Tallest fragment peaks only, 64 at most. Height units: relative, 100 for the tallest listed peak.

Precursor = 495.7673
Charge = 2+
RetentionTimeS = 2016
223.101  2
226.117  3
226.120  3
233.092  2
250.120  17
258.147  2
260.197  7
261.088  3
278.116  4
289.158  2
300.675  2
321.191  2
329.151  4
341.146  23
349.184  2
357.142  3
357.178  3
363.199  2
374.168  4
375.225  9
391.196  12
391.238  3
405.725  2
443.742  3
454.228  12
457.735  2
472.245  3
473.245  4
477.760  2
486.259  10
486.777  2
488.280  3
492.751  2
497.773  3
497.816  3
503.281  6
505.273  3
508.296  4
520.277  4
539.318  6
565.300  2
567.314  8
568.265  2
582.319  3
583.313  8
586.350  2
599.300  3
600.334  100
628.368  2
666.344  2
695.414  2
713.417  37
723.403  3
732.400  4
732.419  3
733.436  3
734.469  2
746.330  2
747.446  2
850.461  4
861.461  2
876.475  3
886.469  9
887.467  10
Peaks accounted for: y5 at 600.334 | y6 at 713.417 | int PQD at 341.146 | a2 at 250.120 | b3 at 391.196 | int LPQD at 454.228 | y4-NH3 at 486.259 | y3 at 375.225 | y5-NH3 at 583.313 | y2 at 260.197 | y4 at 503.281 | b2 at 278.116 | b3-NH3 at 374.168 | int PQ at 226.117 | y5-H2O at 582.319 | b2-NH3 at 261.088 | int QDL at 357.178 | y7 at 876.475 | y5^2 at 300.675 | a3 at 363.199 | y6-H2O at 695.414
Best candidate: NYLPQDLK (high, 99%)
PTMs: none | Formula: C45H71N11O14 | Monoisotopic mass: 989.5182 Da | Mass error: +1.9 ppm | Intensity explained: 67% | Backbone bonds with an ion: 6 of 7 | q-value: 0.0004 | Neutral mass: 989.520 Da

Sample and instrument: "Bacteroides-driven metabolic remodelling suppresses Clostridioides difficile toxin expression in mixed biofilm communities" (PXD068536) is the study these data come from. The sample was prepared from Phocaeicola dorei CL02T00C15. Sample details: strain: CL02T00C15; medium: SAB+ broth. Enzyme used for proteolysis: trypsin. These spectra were measured on timsTOF Pro.